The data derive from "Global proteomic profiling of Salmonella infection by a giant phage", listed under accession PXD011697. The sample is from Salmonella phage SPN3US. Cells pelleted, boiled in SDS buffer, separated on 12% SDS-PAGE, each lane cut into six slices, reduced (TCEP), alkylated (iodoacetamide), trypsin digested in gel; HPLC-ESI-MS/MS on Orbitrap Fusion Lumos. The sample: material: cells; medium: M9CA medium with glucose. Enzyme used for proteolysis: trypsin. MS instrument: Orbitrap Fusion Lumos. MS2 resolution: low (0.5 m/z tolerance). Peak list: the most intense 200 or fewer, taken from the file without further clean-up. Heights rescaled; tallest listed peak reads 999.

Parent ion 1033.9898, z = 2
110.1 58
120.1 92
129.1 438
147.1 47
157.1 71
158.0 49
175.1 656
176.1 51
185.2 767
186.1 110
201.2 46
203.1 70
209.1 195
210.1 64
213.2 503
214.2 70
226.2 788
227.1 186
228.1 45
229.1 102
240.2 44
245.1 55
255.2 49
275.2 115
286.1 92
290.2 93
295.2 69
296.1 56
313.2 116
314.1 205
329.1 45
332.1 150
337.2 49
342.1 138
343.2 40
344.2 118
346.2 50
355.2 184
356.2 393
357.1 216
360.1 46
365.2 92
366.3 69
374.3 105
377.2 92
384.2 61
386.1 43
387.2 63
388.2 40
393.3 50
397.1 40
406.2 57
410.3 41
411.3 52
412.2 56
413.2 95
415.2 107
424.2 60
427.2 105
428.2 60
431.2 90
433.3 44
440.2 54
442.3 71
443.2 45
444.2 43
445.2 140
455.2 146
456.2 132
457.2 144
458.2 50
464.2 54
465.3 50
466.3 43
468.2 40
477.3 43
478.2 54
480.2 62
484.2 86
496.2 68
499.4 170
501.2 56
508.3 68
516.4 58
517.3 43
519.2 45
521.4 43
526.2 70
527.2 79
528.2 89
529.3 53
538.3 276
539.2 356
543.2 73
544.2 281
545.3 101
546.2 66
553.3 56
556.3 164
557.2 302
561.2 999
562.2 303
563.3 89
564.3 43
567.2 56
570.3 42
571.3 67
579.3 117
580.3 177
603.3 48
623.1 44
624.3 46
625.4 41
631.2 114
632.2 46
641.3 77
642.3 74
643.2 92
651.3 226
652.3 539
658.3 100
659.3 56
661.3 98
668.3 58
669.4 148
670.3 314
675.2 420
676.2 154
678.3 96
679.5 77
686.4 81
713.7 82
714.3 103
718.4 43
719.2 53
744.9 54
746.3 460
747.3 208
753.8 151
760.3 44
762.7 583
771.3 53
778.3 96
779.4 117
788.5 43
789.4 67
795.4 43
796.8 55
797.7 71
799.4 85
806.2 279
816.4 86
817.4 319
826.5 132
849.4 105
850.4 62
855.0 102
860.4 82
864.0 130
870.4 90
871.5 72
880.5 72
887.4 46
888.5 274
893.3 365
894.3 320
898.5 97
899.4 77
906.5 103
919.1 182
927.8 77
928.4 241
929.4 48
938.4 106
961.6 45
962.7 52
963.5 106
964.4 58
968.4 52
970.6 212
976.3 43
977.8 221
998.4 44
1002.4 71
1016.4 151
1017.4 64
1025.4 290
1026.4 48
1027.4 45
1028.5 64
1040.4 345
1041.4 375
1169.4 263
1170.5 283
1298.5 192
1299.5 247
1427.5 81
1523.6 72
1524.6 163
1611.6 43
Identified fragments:
Imm-F 120.1
y1-H2O 157.1
y1 175.1
a2 185.2
b2 213.2
a3 314.1
b3 342.1
y3-NH3 360.1
y3 377.2
b4 457.2
b4 13C 458.2
y4 464.2
b5-H2O 526.2
y5-H2O 543.2
b5 544.2
b5 13C 545.3
y5 561.2
y5 13C 562.2
b6 641.3
y6 675.2
y6 13C 676.2
y7 746.3
y7 13C 747.3
y13^2 762.7
a8 870.4
y8 893.3
b8 898.5
y9 1040.4
y10 1169.4
y11 1298.5
y13 1523.6
Proposed peptides:
* IVEDSPKEEFFANPSSDR (confidence 0.99)
Matched intensity: 30%; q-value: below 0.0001; Precursor neutral mass: 2065.965 Da; Order taken from the database: I1-V2, S16-D17